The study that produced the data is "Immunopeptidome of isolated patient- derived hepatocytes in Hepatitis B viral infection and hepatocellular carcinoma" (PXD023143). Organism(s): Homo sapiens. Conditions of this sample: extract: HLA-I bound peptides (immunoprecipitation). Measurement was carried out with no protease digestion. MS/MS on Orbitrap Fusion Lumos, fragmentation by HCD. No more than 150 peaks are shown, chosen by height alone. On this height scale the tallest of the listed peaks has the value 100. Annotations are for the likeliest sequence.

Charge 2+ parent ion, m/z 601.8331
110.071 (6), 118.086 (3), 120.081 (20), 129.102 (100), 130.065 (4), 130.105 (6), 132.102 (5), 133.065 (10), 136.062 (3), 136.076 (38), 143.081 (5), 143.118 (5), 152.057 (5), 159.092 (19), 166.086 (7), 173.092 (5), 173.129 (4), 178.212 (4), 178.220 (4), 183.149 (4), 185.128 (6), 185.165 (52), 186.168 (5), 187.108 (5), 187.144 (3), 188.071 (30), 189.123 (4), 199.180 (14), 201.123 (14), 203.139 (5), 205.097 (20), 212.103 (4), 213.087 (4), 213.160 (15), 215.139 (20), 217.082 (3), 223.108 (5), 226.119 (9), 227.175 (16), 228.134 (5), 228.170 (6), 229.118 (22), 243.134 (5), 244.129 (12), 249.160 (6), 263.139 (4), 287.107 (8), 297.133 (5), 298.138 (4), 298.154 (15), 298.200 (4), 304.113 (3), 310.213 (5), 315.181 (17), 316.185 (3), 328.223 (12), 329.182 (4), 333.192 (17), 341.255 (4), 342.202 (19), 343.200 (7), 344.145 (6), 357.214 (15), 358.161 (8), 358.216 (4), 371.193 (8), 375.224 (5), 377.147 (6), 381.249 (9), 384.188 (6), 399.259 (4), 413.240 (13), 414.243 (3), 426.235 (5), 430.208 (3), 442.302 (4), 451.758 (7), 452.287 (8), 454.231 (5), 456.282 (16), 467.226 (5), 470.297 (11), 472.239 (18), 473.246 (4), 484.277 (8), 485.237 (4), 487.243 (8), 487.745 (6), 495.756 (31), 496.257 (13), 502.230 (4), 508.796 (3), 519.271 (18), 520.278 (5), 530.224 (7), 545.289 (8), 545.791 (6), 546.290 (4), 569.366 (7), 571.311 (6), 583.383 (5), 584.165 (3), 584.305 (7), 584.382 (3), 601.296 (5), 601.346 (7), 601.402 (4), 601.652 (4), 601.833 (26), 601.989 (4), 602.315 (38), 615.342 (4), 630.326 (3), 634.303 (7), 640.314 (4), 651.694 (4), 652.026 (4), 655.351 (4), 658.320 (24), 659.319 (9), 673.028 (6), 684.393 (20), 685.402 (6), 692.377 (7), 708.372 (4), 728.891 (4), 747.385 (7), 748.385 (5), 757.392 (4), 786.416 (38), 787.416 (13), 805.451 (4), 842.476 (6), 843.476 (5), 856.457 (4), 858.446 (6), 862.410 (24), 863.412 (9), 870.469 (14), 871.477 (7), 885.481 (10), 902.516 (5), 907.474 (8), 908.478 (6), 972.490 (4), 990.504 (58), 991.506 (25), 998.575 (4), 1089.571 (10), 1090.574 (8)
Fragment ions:
ion	m/z
y1+	205.10
y2+	333.19
y3+	519.27
y4+	634.30
y5+	747.39
y6+	862.41
y7+	990.50
y7++	495.76
y8+	1089.57
y8++	545.29
b2+	213.16
b3+	341.26
b4+	456.28
b5+	569.37
b6+	684.39
b7+	870.47
b8+	998.58
y2-H2O+	315.18
y7-H2O+	972.49
y7-NH3++	487.24
a2+	185.17
a7+	842.48
prec++	601.83
VKD internal	343.20
DLD internal	344.15
KDL internal	357.21
DWK internal	430.21
KDLD internal	472.24
DLDW internal	530.22
immonium W	159.09
a2+ M+1	186.17
y2-H2O+ M+1	316.19
KDL internal M+1	358.22
KDLD internal M+1	473.25
y7-NH3++ M+1	487.75
y7++ M+1	496.26
y3+ M+1	520.28
y8++ M+1	545.79
y8++ M+2	546.29
b6+ M+1	685.40
y5+ M+1	748.39
a7+ M+1	843.48
y6+ M+1	863.41
b7+ M+1	871.48
y7+ M+1	991.51
y8+ M+1	1090.57
Hits: {"IVKDLDWKW": "confident, 99%"}
Formula: C59H87N13O14 | Monoisotopic mass: 1201.6495 Da | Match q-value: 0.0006 | From protein: Sphingolipid delta(4)-desaturase DES1 (DEGS1, O15121) | Precursor neutral mass: 1201.652 Da | Order not shown by the fragments: none